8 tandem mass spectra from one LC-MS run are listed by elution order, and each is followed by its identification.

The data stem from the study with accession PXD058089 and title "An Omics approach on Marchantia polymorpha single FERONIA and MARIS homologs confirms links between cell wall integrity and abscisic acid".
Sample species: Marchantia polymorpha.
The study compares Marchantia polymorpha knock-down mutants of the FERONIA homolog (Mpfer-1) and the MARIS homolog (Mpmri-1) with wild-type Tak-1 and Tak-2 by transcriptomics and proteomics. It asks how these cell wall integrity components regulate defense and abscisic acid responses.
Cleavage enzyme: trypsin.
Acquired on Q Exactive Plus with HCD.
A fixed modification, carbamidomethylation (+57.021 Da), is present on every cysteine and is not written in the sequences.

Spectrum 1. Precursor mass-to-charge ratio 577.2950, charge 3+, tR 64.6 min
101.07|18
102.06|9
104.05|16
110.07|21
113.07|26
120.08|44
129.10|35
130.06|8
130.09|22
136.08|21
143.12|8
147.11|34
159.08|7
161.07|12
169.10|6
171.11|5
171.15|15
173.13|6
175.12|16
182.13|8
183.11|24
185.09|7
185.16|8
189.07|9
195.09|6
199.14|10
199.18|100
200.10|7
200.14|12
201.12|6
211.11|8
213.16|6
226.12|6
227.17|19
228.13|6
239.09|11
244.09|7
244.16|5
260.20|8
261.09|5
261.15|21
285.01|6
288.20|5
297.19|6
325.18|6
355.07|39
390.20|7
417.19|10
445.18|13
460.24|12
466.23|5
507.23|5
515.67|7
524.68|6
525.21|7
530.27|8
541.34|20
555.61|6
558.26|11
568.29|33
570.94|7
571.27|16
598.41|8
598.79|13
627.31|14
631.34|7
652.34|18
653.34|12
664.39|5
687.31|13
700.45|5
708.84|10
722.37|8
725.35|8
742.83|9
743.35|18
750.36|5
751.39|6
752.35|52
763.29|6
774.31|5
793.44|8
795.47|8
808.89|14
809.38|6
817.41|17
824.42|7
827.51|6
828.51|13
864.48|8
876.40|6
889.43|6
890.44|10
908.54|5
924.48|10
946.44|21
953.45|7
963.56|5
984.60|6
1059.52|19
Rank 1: LISYGHLEGEAGLEGGK
Reliability: high, 99%
Theoretical neutral mass: 1728.8683 Da; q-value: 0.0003; Neutral mass: 1728.863 Da; Order not shown by the fragments: G9-E10, A11-L13
Fragment ions:
* 147.11 = y1 +K
* 261.15 = y3 +GG
* 390.20 = y4 +E
* 631.34 = y7 +AGL
* 817.41 = y9 +GE
* 946.44 = y10 +E
* 1059.52 = y11 +L
* 530.27 = y11(2+)
* 598.79 = y12(2+) +H
* 627.31 = y13(2+) +G
* 708.84 = y14(2+) +Y
* 752.35 = y15(2+) +S
* 808.89 = y16(2+) +I
* 227.17 = b2 +LI
* 129.10 = y1-H2O
* 130.09 = y1-NH3
* 743.35 = y8-NH3
* 653.34 = b6-H2O
* 199.18 = a2
* 244.09 = internal EGG
* 445.18 = internal SYGH
* 102.06 = Imm-E
* 110.07 = Imm-H
* 136.08 = Imm-Y

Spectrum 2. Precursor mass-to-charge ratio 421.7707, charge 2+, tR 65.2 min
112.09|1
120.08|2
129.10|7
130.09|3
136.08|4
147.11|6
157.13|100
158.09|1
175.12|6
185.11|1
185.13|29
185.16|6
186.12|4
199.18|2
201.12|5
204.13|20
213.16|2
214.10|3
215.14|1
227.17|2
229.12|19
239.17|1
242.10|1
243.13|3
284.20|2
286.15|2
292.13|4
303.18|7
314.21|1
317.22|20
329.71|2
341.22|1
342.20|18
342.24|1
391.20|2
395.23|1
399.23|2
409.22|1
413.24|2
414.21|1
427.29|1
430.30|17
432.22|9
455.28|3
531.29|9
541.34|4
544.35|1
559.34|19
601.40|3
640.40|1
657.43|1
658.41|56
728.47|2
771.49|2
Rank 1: AIVEILGK
Reliability: high, 99%
Theoretical neutral mass: 841.5273 Da; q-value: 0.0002; Neutral mass: 841.527 Da; Order not shown by the fragments: none
Fragment ions:
* 147.11 = y1 +K
* 204.13 = y2 +G
* 317.22 = y3 +L
* 430.30 = y4 +I
* 559.34 = y5 +E
* 658.41 = y6 +V
* 329.71 = y6(2+)
* 771.49 = y7 +I
* 185.13 = b2 +AI
* 284.20 = b3 +V
* 413.24 = b4 +E
* 129.10 = y1-H2O
* 130.09 = y1-NH3
* 186.12 = y2-H2O
* 541.34 = y5-H2O
* 640.40 = y6-H2O
* 395.23 = b4-H2O
* 157.13 = a2
* 185.16 = internal IV-CO
* 199.18 = internal IL-CO
* 201.12 = internal VE-CO
* 213.16 = internal IV
* 215.14 = internal EI-CO
* 227.17 = internal IL
* 229.12 = internal VE
* 243.13 = internal EI
* 342.20 = internal IVE
* 455.28 = internal IVEI

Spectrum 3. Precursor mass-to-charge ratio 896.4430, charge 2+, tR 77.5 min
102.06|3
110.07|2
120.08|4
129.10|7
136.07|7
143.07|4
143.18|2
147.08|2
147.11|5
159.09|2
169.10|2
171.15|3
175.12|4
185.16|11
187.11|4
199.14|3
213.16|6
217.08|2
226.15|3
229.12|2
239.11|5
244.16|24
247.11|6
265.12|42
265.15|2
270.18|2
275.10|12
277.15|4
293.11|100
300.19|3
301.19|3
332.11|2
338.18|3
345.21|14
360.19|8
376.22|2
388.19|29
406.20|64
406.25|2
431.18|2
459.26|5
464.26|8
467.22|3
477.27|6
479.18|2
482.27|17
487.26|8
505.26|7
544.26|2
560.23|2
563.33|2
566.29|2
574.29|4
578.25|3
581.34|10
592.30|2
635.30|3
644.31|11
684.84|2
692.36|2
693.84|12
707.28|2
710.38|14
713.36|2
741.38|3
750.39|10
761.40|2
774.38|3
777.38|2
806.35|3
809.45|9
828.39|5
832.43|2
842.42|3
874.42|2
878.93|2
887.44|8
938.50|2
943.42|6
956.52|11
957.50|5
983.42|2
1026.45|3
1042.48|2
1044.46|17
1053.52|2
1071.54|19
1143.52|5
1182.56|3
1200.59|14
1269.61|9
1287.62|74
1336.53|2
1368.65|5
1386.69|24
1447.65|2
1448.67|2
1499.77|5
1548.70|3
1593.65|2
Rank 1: EYLVSEDFVEVHTPK
Reliability: high, 99%
Theoretical neutral mass: 1790.8727 Da; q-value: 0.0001; Neutral mass: 1790.871 Da; Order not shown by the fragments: E1-Y2
Fragment ions:
* 147.11 = y1 +K
* 244.16 = y2 +P
* 345.21 = y3 +T
* 482.27 = y4 +H
* 581.34 = y5 +V
* 710.38 = y6 +E
* 809.45 = y7 +V
* 956.52 = y8 +F
* 1071.54 = y9 +D
* 1200.59 = y10 +E
* 1287.62 = y11 +S
* 644.31 = y11(2+)
* 1386.69 = y12 +V
* 693.84 = y12(2+)
* 1499.77 = y13 +L
* 750.39 = y13(2+)
* 293.11 = b2 +EY
* 406.20 = b3 +L
* 505.26 = b4 +V
* 592.30 = b5 +S
* 129.10 = y1-H2O
* 226.15 = y2-H2O
* 464.26 = y4-H2O
* 563.33 = y5-H2O
* 692.36 = y6-H2O
* 938.50 = y8-H2O
* 1053.52 = y9-H2O
* 1269.61 = y11-H2O
* 635.30 = y11-H2O(2+)
* 684.84 = y12-H2O(2+)
* 741.38 = y13-H2O(2+)
* 275.10 = b2-H2O
* 388.19 = b3-H2O
* 487.26 = b4-H2O
* 574.29 = b5-H2O
* 102.06 = a1
* 265.12 = a2
* 477.27 = a4
* 887.44 = p-H2O(2+)
* 169.10 = internal VS-H2O
* 185.16 = internal LV-CO
* 187.11 = internal VS
* 213.16 = internal LV
* 217.08 = internal SE
* 229.12 = internal VE
* 239.11 = internal HT
* 277.15 = internal YL
* 300.19 = internal LVS
* 332.11 = internal SED
* 338.18 = internal VHT
* 376.22 = internal YLV
* 431.18 = internal VSED
* 467.22 = internal EVHT
* 479.18 = internal SEDF
* 110.07 = Imm-H
* 120.08 = Imm-F
* 136.07 = Imm-Y

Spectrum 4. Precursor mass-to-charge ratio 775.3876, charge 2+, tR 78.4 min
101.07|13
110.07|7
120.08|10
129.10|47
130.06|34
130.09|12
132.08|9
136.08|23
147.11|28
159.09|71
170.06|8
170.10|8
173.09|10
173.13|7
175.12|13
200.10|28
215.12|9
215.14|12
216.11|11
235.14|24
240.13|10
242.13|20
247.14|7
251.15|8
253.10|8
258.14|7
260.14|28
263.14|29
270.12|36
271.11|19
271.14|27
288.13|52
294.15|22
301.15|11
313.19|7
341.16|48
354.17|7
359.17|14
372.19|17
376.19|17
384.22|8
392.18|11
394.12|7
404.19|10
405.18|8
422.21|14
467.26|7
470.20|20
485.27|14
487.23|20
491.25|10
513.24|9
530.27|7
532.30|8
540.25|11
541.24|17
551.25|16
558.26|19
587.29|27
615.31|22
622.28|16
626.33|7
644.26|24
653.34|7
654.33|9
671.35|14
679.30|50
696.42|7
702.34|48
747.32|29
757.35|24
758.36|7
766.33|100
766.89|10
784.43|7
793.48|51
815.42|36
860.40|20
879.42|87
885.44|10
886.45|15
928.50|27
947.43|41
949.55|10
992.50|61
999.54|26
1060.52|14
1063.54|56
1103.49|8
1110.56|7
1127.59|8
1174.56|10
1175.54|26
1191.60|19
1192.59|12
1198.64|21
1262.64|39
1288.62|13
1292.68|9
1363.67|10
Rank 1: WTAQALLSGAEQM[+15.9949]K
Reliability: high, 99%
Theoretical neutral mass: 1548.7606 Da; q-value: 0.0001; Organism: Marchantia polymorpha; Neutral mass: 1548.761 Da; Order not shown by the fragments: none
Fragment ions:
* 147.11 = y1 +K
* 294.15 = y2 +M[+15.9949]
* 422.21 = y3 +Q
* 551.25 = y4 +E
* 622.28 = y5 +A
* 679.30 = y6 +G
* 766.33 = y7 +S
* 879.42 = y8 +L
* 992.50 = y9 +L
* 1063.54 = y10 +A
* 1191.60 = y11 +Q
* 1262.64 = y12 +A
* 1363.67 = y13 +T
* 288.13 = b2 +WT
* 359.17 = b3 +A
* 487.23 = b4 +Q
* 558.26 = b5 +A
* 671.35 = b6 +L
* 784.43 = b7 +L
* 129.10 = y1-H2O
* 130.09 = y1-NH3
* 404.19 = y3-H2O
* 405.18 = y3-NH3
* 615.31 = y6-CH4SO
* 702.34 = y7-CH4SO
* 815.42 = y8-CH4SO
* 928.50 = y9-CH4SO
* 999.54 = y10-CH4SO
* 1174.56 = y11-NH3
* 587.29 = y11-H2O(2+)
* 1198.64 = y12-CH4SO
* 270.12 = b2-H2O
* 341.16 = b3-H2O
* 470.20 = b4-NH3
* 540.25 = b5-H2O
* 541.24 = b5-NH3
* 653.34 = b6-H2O
* 654.33 = b6-NH3
* 1110.56 = b11-H2O
* 260.14 = a2
* 530.27 = a5
* 173.09 = internal TA
* 200.10 = internal AQ
* 240.13 = internal LSG-H2O
* 258.14 = internal LSG
* 271.14 = internal AQA
* 301.15 = internal TAQ
* 313.19 = internal QAL
* 372.19 = internal TAQA
* 384.22 = internal AQAL
* 101.07 = Imm-Q
* 159.09 = Imm-W

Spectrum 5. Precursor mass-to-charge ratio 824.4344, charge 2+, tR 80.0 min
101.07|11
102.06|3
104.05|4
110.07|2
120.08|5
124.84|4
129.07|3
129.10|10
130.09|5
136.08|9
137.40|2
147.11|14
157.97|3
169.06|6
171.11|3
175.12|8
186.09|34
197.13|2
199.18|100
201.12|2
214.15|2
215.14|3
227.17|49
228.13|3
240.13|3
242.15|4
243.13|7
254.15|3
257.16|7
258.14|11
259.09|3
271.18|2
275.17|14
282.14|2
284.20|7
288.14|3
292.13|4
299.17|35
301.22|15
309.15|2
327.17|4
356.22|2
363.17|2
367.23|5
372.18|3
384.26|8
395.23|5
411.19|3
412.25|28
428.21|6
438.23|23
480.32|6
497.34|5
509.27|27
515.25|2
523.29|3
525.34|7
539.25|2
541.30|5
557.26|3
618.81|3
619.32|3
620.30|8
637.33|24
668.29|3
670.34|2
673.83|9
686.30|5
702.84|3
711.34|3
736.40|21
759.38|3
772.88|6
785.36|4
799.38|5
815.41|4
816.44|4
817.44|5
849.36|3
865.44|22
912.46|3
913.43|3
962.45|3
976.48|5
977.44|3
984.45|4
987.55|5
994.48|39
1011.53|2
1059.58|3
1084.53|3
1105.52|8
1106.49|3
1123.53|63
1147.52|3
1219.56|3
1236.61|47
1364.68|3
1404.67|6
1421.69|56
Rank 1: LIGQLEEEVQAYQK
Reliability: high, 99%
Theoretical neutral mass: 1646.8516 Da; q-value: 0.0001; Neutral mass: 1646.854 Da; Order not shown by the fragments: none
Fragment ions:
* 147.11 = y1 +K
* 275.17 = y2 +Q
* 438.23 = y3 +Y
* 509.27 = y4 +A
* 637.33 = y5 +Q
* 736.40 = y6 +V
* 865.44 = y7 +E
* 994.48 = y8 +E
* 1123.53 = y9 +E
* 1236.61 = y10 +L
* 618.81 = y10(2+)
* 1364.68 = y11 +Q
* 1421.69 = y12 +G
* 227.17 = b2 +LI
* 284.20 = b3 +G
* 412.25 = b4 +Q
* 525.34 = b5 +L
* 912.46 = b8 +EEE
* 1011.53 = b9 +V
* 129.10 = y1-H2O
* 130.09 = y1-NH3
* 257.16 = y2-H2O
* 258.14 = y2-NH3
* 620.30 = y5-NH3
* 976.48 = y8-H2O
* 1105.52 = y9-H2O
* 1106.49 = y9-NH3
* 673.83 = y11-H2O(2+)
* 1404.67 = y12-NH3
* 702.84 = y12-NH3(2+)
* 759.38 = y13-NH3(2+)
* 395.23 = b4-NH3
* 199.18 = a2
* 384.26 = a4
* 497.34 = a5
* 171.11 = internal IG
* 186.09 = internal GQ
* 214.15 = internal QL-CO
* 215.14 = internal LE-CO
* 228.13 = internal VQ
* 242.15 = internal QL
* 243.13 = internal LE
* 259.09 = internal EE
* 292.13 = internal YQ
* 299.17 = internal IGQ
* 363.17 = internal QAY
* 372.18 = internal LEE
* 428.21 = internal GQLE
* 101.07 = Imm-Q
* 102.06 = Imm-E
* 136.08 = Imm-Y

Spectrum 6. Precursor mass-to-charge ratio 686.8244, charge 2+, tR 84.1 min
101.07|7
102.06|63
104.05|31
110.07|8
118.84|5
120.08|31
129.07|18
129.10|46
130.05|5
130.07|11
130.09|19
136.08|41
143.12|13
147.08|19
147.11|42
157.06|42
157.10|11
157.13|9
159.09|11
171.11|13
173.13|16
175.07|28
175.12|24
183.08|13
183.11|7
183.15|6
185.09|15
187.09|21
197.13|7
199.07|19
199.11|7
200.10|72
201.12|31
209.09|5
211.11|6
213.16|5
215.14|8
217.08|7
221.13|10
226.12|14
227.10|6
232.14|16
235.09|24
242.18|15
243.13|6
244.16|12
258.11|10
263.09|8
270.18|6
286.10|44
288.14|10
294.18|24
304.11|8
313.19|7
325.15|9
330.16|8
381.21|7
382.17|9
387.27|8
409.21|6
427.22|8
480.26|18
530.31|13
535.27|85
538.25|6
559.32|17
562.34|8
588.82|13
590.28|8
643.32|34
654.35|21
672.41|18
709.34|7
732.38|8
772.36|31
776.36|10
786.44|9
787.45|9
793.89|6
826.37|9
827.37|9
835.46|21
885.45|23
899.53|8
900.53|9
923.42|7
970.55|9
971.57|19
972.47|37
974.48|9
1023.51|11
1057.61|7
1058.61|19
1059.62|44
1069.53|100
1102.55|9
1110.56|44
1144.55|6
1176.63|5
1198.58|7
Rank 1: SSEPSLEYWFK
Reliability: high, 99%
Theoretical neutral mass: 1371.6347 Da; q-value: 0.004; Neutral mass: 1371.634 Da; Order not shown by the fragments: none
Fragment ions:
* 147.11 = y1 +K
* 294.18 = y2 +F
* 480.26 = y3 +W
* 643.32 = y4 +Y
* 772.36 = y5 +E
* 885.45 = y6 +L
* 972.47 = y7 +S
* 1069.53 = y8 +P
* 535.27 = y8(2+)
* 1198.58 = y9 +E
* 175.07 = b2 +SS
* 304.11 = b3 +E
* 129.10 = y1-H2O
* 130.09 = y1-NH3
* 157.06 = b2-H2O
* 286.10 = b3-H2O
* 147.08 = a2
* 330.16 = internal SLE
* 427.22 = internal EPSL
* 776.36 = internal PSLEYW
* 102.06 = Imm-E
* 120.08 = Imm-F
* 136.08 = Imm-Y
* 159.09 = Imm-W
Probably mixed in: VGMIAINDGIVLR, charge 2, m/z 685.89; its peaks: b2 157.10, y1 175.12, b3 288.14, y3 387.27, y6 672.41, y7 786.44, y8 899.53

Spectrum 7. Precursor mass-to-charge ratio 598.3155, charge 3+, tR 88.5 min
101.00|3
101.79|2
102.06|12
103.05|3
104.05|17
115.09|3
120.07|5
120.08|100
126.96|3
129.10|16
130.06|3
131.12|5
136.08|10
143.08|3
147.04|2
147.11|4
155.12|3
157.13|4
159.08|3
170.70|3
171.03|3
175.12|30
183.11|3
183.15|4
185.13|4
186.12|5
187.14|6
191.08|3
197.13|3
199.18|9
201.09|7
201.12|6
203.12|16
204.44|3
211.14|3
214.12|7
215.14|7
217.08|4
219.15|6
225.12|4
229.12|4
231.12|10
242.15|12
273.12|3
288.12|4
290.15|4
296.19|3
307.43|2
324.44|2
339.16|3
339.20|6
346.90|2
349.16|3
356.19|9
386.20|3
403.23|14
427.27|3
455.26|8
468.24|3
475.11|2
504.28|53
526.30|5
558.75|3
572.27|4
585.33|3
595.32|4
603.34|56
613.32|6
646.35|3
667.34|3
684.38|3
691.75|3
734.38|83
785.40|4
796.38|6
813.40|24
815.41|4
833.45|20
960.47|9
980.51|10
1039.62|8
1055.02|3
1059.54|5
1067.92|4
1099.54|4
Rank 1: LQNVASAEFVMVTLDR
Reliability: high, 99%
Theoretical neutral mass: 1791.9189 Da; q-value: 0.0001; Organism: Marchantia polymorpha; Neutral mass: 1791.925 Da; Order not shown by the fragments: L1-Q2
Fragment ions:
* 175.12 = y1 +R
* 290.15 = y2 +D
* 403.23 = y3 +L
* 504.28 = y4 +T
* 603.34 = y5 +V
* 734.38 = y6 +M
* 833.45 = y7 +V
* 980.51 = y8 +F
* 242.15 = b2 +LQ
* 356.19 = b3 +N
* 455.26 = b4 +V
* 526.30 = b5 +A
* 613.32 = b6 +S
* 684.38 = b7 +A
* 813.40 = b8 +E
* 960.47 = b9 +F
* 1059.54 = b10 +V
* 273.12 = y2-NH3
* 386.20 = y3-NH3
* 585.33 = y5-H2O
* 225.12 = b2-NH3
* 339.16 = b3-NH3
* 595.32 = b6-H2O
* 667.34 = b7-NH3
* 796.38 = b8-NH3
* 427.27 = a4
* 159.08 = internal AS
* 183.11 = internal VT-H2O
* 186.12 = internal NV-CO
* 187.14 = internal TL-CO
* 197.13 = internal TL-H2O
* 201.09 = internal AE
* 201.12 = internal VT
* 203.12 = internal VM-CO
* 214.12 = internal NV
* 215.14 = internal TL
* 229.12 = internal LD
* 231.12 = internal VM
* 288.12 = internal SAE
* 102.06 = Imm-E
* 104.05 = Imm-M
* 120.08 = Imm-F

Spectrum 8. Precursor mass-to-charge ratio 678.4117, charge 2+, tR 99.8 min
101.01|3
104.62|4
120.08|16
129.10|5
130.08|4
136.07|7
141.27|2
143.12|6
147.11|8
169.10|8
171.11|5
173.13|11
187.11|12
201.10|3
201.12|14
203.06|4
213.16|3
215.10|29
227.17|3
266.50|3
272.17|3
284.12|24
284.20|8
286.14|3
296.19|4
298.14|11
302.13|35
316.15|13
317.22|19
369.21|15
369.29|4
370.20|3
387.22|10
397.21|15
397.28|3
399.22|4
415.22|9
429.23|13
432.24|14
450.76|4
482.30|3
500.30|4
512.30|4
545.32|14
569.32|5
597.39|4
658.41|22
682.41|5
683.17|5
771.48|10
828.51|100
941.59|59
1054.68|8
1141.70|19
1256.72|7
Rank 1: VDSLLGLLIDGLK
Reliability: high, 99%
Theoretical neutral mass: 1354.8072 Da; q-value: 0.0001; Neutral mass: 1354.809 Da; Order not shown by the fragments: G11-L12
Fragment ions:
* 147.11 = y1 +K
* 317.22 = y3 +GL
* 432.24 = y4 +D
* 545.32 = y5 +I
* 658.41 = y6 +L
* 771.48 = y7 +L
* 828.51 = y8 +G
* 941.59 = y9 +L
* 1054.68 = y10 +L
* 1141.70 = y11 +S
* 1256.72 = y12 +D
* 215.10 = b2 +VD
* 302.13 = b3 +S
* 415.22 = b4 +L
* 129.10 = y1-H2O
* 130.08 = y1-NH3
* 284.12 = b3-H2O
* 397.21 = b4-H2O
* 187.11 = a2
* 387.22 = a4
* 143.12 = internal LG-CO
* 171.11 = internal LG
* 173.13 = internal SL-CO
* 201.12 = internal SL
* 203.06 = internal DS
* 227.17 = internal LL
* 284.20 = internal LLG
* 286.14 = internal IDG
* 298.14 = internal DSL-H2O
* 316.15 = internal DSL
* 397.28 = internal LLGL
* 399.22 = internal LIDG
* 429.23 = internal DSLL